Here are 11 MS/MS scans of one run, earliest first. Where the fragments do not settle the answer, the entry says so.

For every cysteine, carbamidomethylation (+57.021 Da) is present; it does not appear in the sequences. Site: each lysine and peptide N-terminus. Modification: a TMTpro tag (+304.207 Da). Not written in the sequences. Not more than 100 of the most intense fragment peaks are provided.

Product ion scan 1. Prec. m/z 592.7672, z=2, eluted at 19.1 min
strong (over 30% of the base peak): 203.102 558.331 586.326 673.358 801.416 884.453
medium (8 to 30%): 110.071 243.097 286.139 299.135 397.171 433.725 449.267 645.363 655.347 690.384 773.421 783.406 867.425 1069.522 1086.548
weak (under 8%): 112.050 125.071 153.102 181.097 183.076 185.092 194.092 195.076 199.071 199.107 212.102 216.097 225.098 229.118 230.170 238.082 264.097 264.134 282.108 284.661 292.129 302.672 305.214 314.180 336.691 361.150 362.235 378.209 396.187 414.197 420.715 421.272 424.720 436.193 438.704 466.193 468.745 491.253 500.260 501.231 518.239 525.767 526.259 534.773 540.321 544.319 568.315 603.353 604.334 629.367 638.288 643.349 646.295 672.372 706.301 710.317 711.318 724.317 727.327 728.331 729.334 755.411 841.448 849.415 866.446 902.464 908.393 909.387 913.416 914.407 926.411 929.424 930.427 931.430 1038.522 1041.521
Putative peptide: GSHSQT[+79.9663]PS
Confidence: 0.90
Other candidates: GSHSQTPS[+79.9663] (confidence 0.10)
The doubt is over which residue is modified.
Chemical formula: C39[13C]7H75N12[15N]2O20P; Protein: Synapsin-1 (Syn1, P09951); Observed mass: 1183.520 Da
Fragment ions (first sequence): 884.453 -> b6-H3PO4 | 586.326 -> b3 | 673.358 -> b4 | 203.102 -> y2 | 558.331 -> a3 | 801.416 -> b5 | 286.139 -> y3-H3PO4 | 783.406 -> b5-H2O | 449.267 -> b2 | 655.347 -> b4-H2O | 645.363 -> a4 | 110.071 -> immonium H | 773.421 -> a5 | 362.235 -> b1 | 568.315 -> b3-H2O | 185.092 -> y2-H2O | 421.272 -> a2 | 216.097 -> internal SQ | 225.098 -> internal SH | 501.231 -> y5-H3PO4 | 414.197 -> y4-H3PO4 | 638.288 -> y6-H3PO4 | 305.214 -> whole tag | 491.253 -> b7-H3PO4 2+

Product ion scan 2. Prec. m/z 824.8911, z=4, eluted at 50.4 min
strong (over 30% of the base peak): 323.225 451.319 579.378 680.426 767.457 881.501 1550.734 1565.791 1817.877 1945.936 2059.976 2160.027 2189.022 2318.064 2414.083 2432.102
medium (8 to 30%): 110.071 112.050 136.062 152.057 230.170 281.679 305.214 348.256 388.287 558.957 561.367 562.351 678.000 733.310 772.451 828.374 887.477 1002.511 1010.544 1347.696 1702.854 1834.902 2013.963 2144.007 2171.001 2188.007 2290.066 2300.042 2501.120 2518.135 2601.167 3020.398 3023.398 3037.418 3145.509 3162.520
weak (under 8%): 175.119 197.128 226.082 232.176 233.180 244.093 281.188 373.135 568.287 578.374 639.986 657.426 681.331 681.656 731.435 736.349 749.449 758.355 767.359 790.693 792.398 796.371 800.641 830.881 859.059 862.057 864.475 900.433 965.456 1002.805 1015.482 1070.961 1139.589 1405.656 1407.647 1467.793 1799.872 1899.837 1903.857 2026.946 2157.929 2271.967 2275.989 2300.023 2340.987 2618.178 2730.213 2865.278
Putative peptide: no confident match
Observed mass: 3295.535 Da

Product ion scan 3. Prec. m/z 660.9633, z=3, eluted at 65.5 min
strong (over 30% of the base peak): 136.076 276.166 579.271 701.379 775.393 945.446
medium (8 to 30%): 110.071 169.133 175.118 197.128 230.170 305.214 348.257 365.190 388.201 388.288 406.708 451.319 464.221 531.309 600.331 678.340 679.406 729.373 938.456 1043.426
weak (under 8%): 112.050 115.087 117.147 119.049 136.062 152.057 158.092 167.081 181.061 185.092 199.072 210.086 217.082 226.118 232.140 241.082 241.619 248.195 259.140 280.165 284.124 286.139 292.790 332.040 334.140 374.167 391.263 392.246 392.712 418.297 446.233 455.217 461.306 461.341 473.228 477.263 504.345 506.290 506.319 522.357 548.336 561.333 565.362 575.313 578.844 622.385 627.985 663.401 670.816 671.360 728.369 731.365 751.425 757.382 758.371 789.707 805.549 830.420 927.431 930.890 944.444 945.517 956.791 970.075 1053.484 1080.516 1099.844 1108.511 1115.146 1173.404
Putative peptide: PES[+79.9663]ETDYPVSTDTR
Confidence: 0.98
Chemical formula: C74[13C]7H127N18[15N]2O35P; Protein: Neurobeachin (Nbea, A0A8I6AP41); Observed mass: 1979.868 Da
Fragment ions: 775.393 -> y7 | 136.076 -> immonium Y | 945.446 -> b6-H3PO4 | 276.166 -> y2 | 579.271 -> y5 | 169.133 -> internal PV-CO | 305.214 -> whole tag | 729.373 -> b4-H3PO4 | 678.340 -> y6 | 1043.426 -> b6 | 175.118 -> y1 | 531.309 -> b2 | 938.456 -> y8 | 388.201 -> y7 2+ | 197.128 -> internal PV | 600.331 -> b3-H3PO4 | 1053.484 -> y9 | 199.072 -> internal TD-H2O | 1108.511 -> b7-H3PO4 | 217.082 -> internal TD | 830.420 -> b5-H3PO4 | 158.092 -> y1-NH3 | 757.382 -> y7-H2O | 758.371 -> y7-NH3 | 259.140 -> y2-NH3 | 374.167 -> y3-NH3

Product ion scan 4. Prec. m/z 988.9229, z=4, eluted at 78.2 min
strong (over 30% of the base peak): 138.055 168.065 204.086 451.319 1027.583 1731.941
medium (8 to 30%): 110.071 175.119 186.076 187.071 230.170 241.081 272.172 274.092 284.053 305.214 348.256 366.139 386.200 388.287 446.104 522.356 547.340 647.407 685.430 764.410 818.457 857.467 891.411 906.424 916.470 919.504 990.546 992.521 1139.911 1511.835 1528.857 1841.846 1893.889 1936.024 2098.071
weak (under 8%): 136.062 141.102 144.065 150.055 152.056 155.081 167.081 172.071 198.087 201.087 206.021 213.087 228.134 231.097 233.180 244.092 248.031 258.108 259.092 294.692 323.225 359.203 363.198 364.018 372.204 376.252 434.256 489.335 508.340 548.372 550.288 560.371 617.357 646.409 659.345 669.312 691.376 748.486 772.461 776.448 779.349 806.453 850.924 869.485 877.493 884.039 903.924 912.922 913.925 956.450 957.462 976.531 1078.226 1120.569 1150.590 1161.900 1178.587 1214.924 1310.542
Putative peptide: ELVGDTGS[+79.9663]QEGDN[+0.9840]EQPS[+79.9663]GSEAEEDPSASPHK
Confidence: 0.45
Other candidates: ELVGDTGS[+79.9663]Q[+0.9840]EGDNEQPS[+79.9663]GSEAEEDPSASPHK (confidence 0.10); ELVGDTGS[+79.9663]QEGDNEQ[+0.9840]PS[+79.9663]GSEAEEDPSASPHK (confidence 0.10); ELVGDTGS[+79.9663]QEGDNEQPS[+79.9663]GSEAEEDPSASPHK at M+1 (confidence 0.10)
Either deamidation, or the instrument picked a heavier isotope.
Observed mass: 3951.662 Da
Fragment ions (first sequence): 1027.583 -> y7 | 451.319 -> y1 | 685.430 -> y3 | 305.214 -> whole tag | 818.457 -> b5 | 547.340 -> b2 | 919.504 -> b6 | 110.071 -> immonium H | 294.692 -> y2 2+ | 434.256 -> b1 | 646.409 -> b3 | 976.531 -> b7 | 772.461 -> y4

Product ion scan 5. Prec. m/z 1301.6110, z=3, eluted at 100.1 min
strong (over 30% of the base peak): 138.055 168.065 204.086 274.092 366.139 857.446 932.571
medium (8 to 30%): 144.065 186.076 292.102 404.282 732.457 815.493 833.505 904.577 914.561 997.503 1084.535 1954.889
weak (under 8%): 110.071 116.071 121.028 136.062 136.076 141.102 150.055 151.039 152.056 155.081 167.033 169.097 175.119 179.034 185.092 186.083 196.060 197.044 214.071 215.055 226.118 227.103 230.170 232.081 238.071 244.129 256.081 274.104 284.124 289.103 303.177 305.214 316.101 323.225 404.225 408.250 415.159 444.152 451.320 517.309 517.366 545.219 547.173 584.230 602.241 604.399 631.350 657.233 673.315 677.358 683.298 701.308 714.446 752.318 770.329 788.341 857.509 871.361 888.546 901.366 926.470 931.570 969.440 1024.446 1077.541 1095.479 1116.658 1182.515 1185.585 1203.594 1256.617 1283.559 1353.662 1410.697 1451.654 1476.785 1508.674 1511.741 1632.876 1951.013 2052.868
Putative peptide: VLSQTVPSSGTN[+0.9840]GVSMPADCTGPATSAS[+79.9663]PENLTQR
Confidence: 0.90
Chemical formula: C151[13C]7H262N43[15N]2O63PS2; Observed mass: 3901.811 Da
Fragment ions: 932.571 -> b6 | 857.446 -> y7 | 914.561 -> b6-H2O | 833.505 -> b5 | 1954.889 -> y19-H3PO4 | 815.493 -> b5-H2O | 1084.535 -> y10-H3PO4 | 732.457 -> b4 | 404.282 -> b1 | 997.503 -> y9-H3PO4 | 904.577 -> a6 | 1185.585 -> y11-H3PO4 | 631.350 -> y5 | 517.366 -> b2 | 175.119 -> y1 | 1410.697 -> y14-H3PO4 | 404.225 -> y3 | 284.124 -> internal PAD | 1182.515 -> y10 | 604.399 -> b3 | 1451.654 -> y13 | 545.219 -> internal PSSGTN[+0.9840] | 2052.868 -> y19 | 926.470 -> y8-H3PO4 | 1283.559 -> y11 | 1632.876 -> b14 | 305.214 -> whole tag | 517.309 -> y4 | 303.177 -> y2 | 244.129 -> internal GVS | 1476.785 -> b12 | 226.118 -> internal GPA | 1024.446 -> y8 | 1511.741 -> y15-H3PO4 | 1116.658 -> b8 | 1256.617 -> y12-H3PO4 | 274.104 -> internal GTN[+0.9840] | 444.152 -> internal PADC | 1095.479 -> y9 | 1508.674 -> y14 | 714.446 -> b4-H2O

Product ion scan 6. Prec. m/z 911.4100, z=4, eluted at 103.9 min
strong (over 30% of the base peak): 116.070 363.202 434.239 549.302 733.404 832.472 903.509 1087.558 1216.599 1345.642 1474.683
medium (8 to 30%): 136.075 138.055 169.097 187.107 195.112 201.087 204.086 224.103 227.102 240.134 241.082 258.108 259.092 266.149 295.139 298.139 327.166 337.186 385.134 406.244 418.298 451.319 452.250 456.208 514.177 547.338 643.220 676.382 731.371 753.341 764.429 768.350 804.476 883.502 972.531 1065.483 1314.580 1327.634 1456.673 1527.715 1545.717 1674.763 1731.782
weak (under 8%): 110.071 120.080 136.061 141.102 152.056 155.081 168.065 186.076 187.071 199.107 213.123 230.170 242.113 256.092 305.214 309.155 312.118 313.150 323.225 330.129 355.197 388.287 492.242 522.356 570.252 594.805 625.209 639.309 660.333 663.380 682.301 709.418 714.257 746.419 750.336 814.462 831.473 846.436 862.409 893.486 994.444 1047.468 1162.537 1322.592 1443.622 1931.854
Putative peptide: LEEGVAS[+79.9663]DEEEAEGAEPGSAPTQEPEAPPPAAP
Confidence: 0.99
Chemical formula: C145[13C]7H234N35[15N]2O64P; Protein: Myosin heavy chain 14 (Myh14, A0A8I6A9A3); Observed mass: 3641.611 Da
Fragment ions: 832.472 -> b5 | 116.070 -> y1 | 1474.683 -> b11-H3PO4 | 549.302 -> y6 | 1216.599 -> b9-H3PO4 | 1345.642 -> b10-H3PO4 | 434.239 -> internal PPPAA | 733.404 -> b4 | 1087.558 -> b8-H3PO4 | 903.509 -> b6 | 363.202 -> internal APPP | 452.250 -> y5 | 187.107 -> y2 | 1545.717 -> b12-H3PO4 | 456.208 -> internal PTQE | 337.186 -> y4-H2O | 547.338 -> b2 | 676.382 -> b3 | 418.298 -> b1 | 731.371 -> y8-H2O | 258.108 -> internal QE | 266.149 -> internal APP | 804.476 -> a5 | 227.102 -> internal EP | 298.139 -> internal AEP | 201.087 -> internal EA | 240.134 -> y3-H2O | 259.092 -> internal EE | 169.097 -> y2-H2O | 1674.763 -> b13-H3PO4 | 327.166 -> internal PTQ | 1314.580 -> b9 | 195.112 -> internal PP | 972.531 -> b7-H3PO4 | 224.103 -> internal PGS-H2O | 241.082 -> internal EE-H2O | 1731.782 -> b14-H3PO4 | 313.150 -> internal PGSA | 305.214 -> whole tag | 355.197 -> y4 | 846.436 -> y9 | 155.081 -> internal PG | 492.242 -> internal PEAPP | 199.107 -> internal PT | 242.113 -> internal PGS | 309.155 -> internal PTQ-H2O | 312.118 -> internal EEA-H2O | 187.071 -> internal EG | 1443.622 -> b10 | 814.462 -> b5-H2O | 330.129 -> internal EEA | 1931.854 -> b16-H3PO4 | 682.301 -> internal PTQEPE

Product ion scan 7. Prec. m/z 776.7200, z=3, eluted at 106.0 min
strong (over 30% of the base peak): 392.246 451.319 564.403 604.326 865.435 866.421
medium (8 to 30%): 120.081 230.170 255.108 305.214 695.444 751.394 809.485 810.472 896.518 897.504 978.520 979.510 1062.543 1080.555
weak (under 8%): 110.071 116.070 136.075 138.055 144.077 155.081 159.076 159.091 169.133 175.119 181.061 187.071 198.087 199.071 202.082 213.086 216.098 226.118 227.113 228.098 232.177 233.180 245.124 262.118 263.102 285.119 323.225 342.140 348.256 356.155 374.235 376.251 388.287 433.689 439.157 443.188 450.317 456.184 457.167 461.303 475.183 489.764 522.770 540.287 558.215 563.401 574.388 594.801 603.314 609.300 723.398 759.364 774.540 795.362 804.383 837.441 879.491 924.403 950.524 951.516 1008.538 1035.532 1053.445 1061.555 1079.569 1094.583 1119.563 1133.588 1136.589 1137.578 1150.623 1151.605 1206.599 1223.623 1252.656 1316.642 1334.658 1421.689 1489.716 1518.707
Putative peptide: SPDFNLTGSQS[+79.9663]N[+0.9840]MLK
Confidence: 0.85
Other candidates: SPDFNLTGSQ[+0.9840]S[+79.9663]NMLK (confidence 0.05)
Chemical formula: C85[13C]14H161N20[15N]4O35PS; Protein: Glutamate receptor ionotropic, NMDA 2A (Grin2a, Q00959); Observed mass: 2327.138 Da
Fragment ions (first sequence): 451.319 -> y1 | 564.403 -> y2 | 604.326 -> b3 | 392.246 -> b1 | 865.435 -> b5 | 751.394 -> b4 | 695.444 -> y3 | 120.081 -> immonium F | 810.472 -> y4 | 978.520 -> b6 | 1062.543 -> b7-NH3 | 305.214 -> whole tag | 1151.605 -> y8-H3PO4 | 1079.569 -> b7 | 1223.623 -> b9 | 723.398 -> a4 | 1206.599 -> b9-NH3 | 1252.656 -> y9-H3PO4 | 1094.583 -> y7-H3PO4 | 159.076 -> internal TG | 198.087 -> internal SQ-H2O | 879.491 -> y5-H3PO4 | 263.102 -> internal DF | 213.086 -> internal PD | 1061.555 -> b7-H2O | 950.524 -> a6 | 262.118 -> internal FN | 1334.658 -> b10-NH3 | 837.441 -> a5 | 461.303 -> a2 | 1119.563 -> b8-NH3 | 216.098 -> internal SQ | 1136.589 -> b8

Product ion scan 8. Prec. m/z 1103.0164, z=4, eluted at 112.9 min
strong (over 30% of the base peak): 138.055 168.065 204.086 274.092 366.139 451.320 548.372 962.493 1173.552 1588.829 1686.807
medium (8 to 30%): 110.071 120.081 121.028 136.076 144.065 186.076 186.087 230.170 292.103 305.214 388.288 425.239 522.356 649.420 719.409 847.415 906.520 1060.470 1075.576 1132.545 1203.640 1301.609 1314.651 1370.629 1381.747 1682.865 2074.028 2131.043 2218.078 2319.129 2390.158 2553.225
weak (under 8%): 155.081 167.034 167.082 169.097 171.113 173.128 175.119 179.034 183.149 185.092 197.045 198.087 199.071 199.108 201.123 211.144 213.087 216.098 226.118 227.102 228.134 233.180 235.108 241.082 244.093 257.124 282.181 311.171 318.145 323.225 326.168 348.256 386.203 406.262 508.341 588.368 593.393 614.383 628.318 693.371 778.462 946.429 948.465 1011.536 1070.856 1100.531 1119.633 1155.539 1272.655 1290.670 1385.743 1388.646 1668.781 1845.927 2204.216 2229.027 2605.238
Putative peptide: TLS[+79.9663]MENIQSLNAAYATSGPMYLS[+79.9663]DHENVGAETPK at M+1
Confidence: 0.98
Chemical formula: C171[13C]14H295N43[15N]4O68P2S2; Protein: ELKS/Rab6-interacting/CAST family member 1 (Erc1, Q811U3); Observed mass: 4408.036 Da (M+1 peak)
Fragment ions: 548.372 -> y2 | 1686.807 -> b12 | 451.320 -> y1 | 962.493 -> b6-H3PO4 | 1173.552 -> b7 | 1588.829 -> b12-H3PO4 | 1075.576 -> b7-H3PO4 | 906.520 -> y6 | 1060.470 -> b6 | 2319.129 -> y19-H3PO4 | 2074.028 -> y16-H3PO4 | 2131.043 -> y17-H3PO4 | 2553.225 -> y21-H3PO4 | 2390.158 -> y20-H3PO4 | 136.076 -> immonium Y | 2218.078 -> y18-H3PO4 | 305.214 -> whole tag | 1370.629 -> b9-H2O | 1203.640 -> b8-H3PO4 | 649.420 -> y3 | 1301.609 -> b8 | 1682.865 -> y13-H3PO4 | 110.071 -> immonium H | 719.409 -> b4-H3PO4 | 186.087 -> internal NA | 946.429 -> b5 | 1388.646 -> b9 | 198.087 -> internal QS-H2O | 1290.670 -> b9-H3PO4 | 1845.927 -> y14-H3PO4 | 778.462 -> y4 | 228.134 -> internal NI | 1119.633 -> y8 | 588.368 -> b3-H3PO4 | 199.108 -> internal TP | 216.098 -> internal QS | 1385.743 -> y10 | 235.108 -> internal AY | 2229.027 -> y17 | 693.371 -> y10 2+ | 173.128 -> internal SL-CO | 257.124 -> internal NAA | 244.093 -> internal EN | 386.203 -> internal SLNA | 406.262 -> b1 | 171.113 -> internal TP-CO | 155.081 -> internal GP | 201.123 -> internal SL | 1155.539 -> b7-H2O

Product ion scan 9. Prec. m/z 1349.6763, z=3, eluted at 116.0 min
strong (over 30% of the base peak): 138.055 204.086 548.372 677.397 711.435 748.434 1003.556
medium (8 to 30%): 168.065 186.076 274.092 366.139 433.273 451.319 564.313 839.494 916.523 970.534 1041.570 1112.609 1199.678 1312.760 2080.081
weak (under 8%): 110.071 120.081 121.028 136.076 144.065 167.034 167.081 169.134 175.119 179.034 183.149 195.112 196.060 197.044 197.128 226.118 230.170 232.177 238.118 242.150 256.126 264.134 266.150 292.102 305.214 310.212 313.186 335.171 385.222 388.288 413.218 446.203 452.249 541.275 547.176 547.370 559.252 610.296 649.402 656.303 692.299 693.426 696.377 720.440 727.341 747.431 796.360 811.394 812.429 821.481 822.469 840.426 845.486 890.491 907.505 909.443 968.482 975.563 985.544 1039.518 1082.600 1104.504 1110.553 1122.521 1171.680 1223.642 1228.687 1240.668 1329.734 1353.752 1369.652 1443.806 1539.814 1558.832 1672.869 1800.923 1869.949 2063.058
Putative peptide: QMLAPASPVLMN[+0.9840]GGQS[+79.9663]PPAFQDALQAAMQYPK
Confidence: 0.90
Chemical formula: C164[13C]14H283N40[15N]4O54PS3; Protein: Dedicator of cytokinesis 9 (Dock9, F1LSM8); Observed mass: 4046.007 Da
Fragment ions: 548.372 -> y2 | 748.434 -> b4 | 677.397 -> b3 | 1003.556 -> b7 | 711.435 -> y3 | 2080.081 -> y16 | 916.523 -> b6 | 451.319 -> y1 | 1041.570 -> y6 | 970.534 -> y5 | 1112.609 -> y7 | 1199.678 -> b9 | 564.313 -> b2 | 1312.760 -> b10 | 433.273 -> b1 | 839.494 -> y4 | 1240.668 -> y8 | 1443.806 -> b11 | 656.303 -> internal PPAFQD | 822.469 -> y4-NH3 | 985.544 -> b7-H2O | 305.214 -> whole tag | 720.440 -> a4 | 1558.832 -> b12 | 649.402 -> a3 | 541.275 -> internal PPAFQ | 1869.949 -> b16-H3PO4 | 266.150 -> internal PPA | 169.134 -> internal PV-CO | 2063.058 -> y16-NH3 | 1539.814 -> y11 | 1353.752 -> y9 | 1223.642 -> y8-NH3 | 975.563 -> a7 | 197.128 -> internal PV | 821.481 -> y4-H2O | 1672.869 -> b14 | 120.081 -> immonium F | 693.426 -> y3-H2O | 845.486 -> b5 | 413.218 -> internal PPAF | 195.112 -> internal PP | 452.249 -> internal PASPV | 1800.923 -> b15 | 1082.600 -> b8-H2O | 1171.680 -> a9 | 136.076 -> immonium Y | 559.252 -> internal PAFQD | 310.212 -> internal PVL | 313.186 -> internal ALQ | 242.150 -> internal LQ

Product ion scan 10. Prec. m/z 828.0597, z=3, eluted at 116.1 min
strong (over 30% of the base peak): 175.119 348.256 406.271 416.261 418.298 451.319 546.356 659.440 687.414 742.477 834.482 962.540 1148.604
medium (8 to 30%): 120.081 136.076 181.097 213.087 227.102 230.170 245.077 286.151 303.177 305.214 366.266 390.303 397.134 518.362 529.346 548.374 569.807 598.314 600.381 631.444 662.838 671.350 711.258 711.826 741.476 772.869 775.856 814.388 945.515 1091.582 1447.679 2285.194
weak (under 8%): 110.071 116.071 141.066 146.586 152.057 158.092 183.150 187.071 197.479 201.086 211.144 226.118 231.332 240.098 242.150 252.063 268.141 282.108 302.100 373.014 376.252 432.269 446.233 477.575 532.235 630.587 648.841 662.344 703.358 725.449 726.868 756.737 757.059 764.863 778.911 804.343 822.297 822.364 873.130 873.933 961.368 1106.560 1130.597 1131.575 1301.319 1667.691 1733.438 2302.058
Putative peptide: LQIT[+79.9663]PDS[+79.9663]N[+0.9840]GEQFSALIQR
Confidence: 0.90
Chemical formula: C95[13C]7H167N25[15N]2O40P2; Protein: HECT-type E3 ubiquitin transferase (Nedd4l, A0A0G2JUY1); Observed mass: 2481.157 Da
Fragment ions: 742.477 -> b4-H3PO4 | 834.482 -> y7 | 687.414 -> y6 | 418.298 -> b1 | 546.356 -> b2 | 962.540 -> y8 | 1148.604 -> y10 | 659.440 -> b3 | 175.119 -> y1 | 416.261 -> y3 | 529.346 -> y4 | 303.177 -> y2 | 120.081 -> immonium F | 772.869 -> y14-H3PO4 2+ | 600.381 -> y5 | 1091.582 -> y9 | 305.214 -> whole tag | 390.303 -> a1 | 1447.679 -> y13-H3PO4 | 945.515 -> y8-NH3 | 631.444 -> a3 | 286.151 -> y2-NH3 | 213.087 -> internal PD | 518.362 -> a2 | 1130.597 -> y10-H2O | 1131.575 -> y10-NH3 | 187.071 -> internal GE | 242.150 -> internal QI | 158.092 -> y1-NH3 | 302.100 -> internal N[+0.9840]GE

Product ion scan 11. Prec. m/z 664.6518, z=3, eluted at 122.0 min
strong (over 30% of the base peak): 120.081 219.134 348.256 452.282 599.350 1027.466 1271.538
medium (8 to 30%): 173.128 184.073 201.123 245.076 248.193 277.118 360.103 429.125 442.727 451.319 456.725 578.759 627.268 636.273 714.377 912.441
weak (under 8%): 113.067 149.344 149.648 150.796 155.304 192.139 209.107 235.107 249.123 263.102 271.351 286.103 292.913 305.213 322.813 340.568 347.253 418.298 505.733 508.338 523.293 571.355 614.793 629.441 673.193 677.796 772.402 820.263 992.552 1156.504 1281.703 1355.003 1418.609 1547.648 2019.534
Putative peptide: FFDS[-18.0106]EDEDFEILSL
Confidence: 0.80
Other candidates: FFDSE[-18.0106]DEDFEILSL (confidence 0.10)
The doubt is over which residue is modified.
Protein: Cysteine protease ATG4B (Atg4b, A0A0G2QC33); Observed mass: 1990.934 Da
Fragment ions (first sequence): 120.081 -> immonium F | 1271.538 -> b8 | 1027.466 -> b6 | 599.350 -> b2 | 219.134 -> y2 | 452.282 -> b1 | 912.441 -> b5 | 201.123 -> y2-H2O | 429.125 -> internal DS[-18.0106]ED | 360.103 -> internal DED | 277.118 -> internal FE | 245.076 -> internal ED | 714.377 -> b3 | 1156.504 -> b7 | 235.107 -> internal FD-CO | 1547.648 -> b10 | 305.213 -> whole tag | 1418.609 -> b9 | 571.355 -> a2 | 249.123 -> internal FE-CO | 263.102 -> internal FD

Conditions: Source organism: Rattus norvegicus. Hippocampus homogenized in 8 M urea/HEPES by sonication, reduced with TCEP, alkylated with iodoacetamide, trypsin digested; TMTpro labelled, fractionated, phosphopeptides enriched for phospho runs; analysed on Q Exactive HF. Experimental condition: material: hippocampus; time: aged (70 weeks old at start); extract: phosphopeptide enrichment; tmt mix: ethanol gavage and water gavage rats; fraction: 11. The sample was digested using trypsin. The peptides were measured on Q Exactive HF.